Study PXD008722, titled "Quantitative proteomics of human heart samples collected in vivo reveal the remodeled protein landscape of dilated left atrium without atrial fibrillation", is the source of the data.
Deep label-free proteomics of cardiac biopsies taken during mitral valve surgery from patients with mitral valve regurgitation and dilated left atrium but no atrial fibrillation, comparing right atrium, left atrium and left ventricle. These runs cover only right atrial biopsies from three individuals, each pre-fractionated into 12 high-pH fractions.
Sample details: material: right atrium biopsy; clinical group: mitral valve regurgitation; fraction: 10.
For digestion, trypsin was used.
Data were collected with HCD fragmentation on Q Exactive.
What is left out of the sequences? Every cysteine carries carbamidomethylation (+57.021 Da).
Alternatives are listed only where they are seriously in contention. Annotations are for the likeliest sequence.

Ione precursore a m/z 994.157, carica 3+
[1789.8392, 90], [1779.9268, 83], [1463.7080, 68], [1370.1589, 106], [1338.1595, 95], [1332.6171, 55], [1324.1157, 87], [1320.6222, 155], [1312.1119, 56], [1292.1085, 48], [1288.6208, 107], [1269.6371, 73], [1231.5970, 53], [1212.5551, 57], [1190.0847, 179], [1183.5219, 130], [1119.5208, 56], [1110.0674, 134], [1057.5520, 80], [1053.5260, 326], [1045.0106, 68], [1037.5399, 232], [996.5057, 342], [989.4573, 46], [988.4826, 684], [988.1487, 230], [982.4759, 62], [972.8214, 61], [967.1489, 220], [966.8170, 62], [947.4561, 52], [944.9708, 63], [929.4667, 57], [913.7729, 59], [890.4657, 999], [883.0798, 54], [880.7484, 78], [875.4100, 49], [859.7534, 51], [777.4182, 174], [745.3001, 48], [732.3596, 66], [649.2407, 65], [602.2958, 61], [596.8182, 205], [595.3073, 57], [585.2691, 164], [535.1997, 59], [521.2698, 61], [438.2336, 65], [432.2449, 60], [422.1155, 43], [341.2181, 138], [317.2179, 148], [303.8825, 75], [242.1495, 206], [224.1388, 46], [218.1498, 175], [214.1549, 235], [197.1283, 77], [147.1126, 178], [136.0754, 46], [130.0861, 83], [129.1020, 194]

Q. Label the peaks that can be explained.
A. [(147.1126, "y1 +K"), (218.1498, "y2 +A"), (317.2179, "y3 +V"), (432.2449, "y4 +D"), (595.3073, "y5 +Y"), (1057.5520, "y9"), (1269.6371, "y11 +PD"), (777.4182, "y13^2 +KR"), (1779.9268, "y15 +PE"), (890.4657, "y15^2"), (996.5057, "y17^2 +PD"), (1053.5260, "y18^2 +N"), (1110.0674, "y19^2 +I"), (1190.0847, "y20^2 +C"), (1320.6222, "y22^2 +NM(ox)"), (880.7484, "y22^3"), (1370.1589, "y23^2 +V"), (913.7729, "y23^3"), (242.1495, "b2 +QL"), (341.2181, "b3 +V"), (602.2958, "b5 +NM(ox)"), (875.4100, "b7 +CI"), (989.4573, "b8 +N"), (1332.6171, "b22^2"), (129.1020, "y1-18"), (130.0861, "y1-17"), (1045.0106, "y18-17^2"), (1288.6208, "y22-64^2"), (1312.1119, "y22-17^2"), (1338.1595, "y23-64^2"), (224.1388, "b2-18"), (438.2336, "b4-17"), (585.2691, "b5-17"), (745.3001, "b6-17"), (1183.5219, "b10-18"), (1324.1157, "b22-17^2"), (214.1549, "a2"), (972.8214, "parent-64^3"), (988.1487, "parent-18^3"), (988.4826, "parent-17^3"), (422.1155, "internal-NM(ox)C"), (535.1997, "internal-NM(ox)CI"), (136.0754, "imm Y")]

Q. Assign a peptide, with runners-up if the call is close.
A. QLVNM(ox)CINPDPEKRPDVTYVYDVAK (confidence 99%)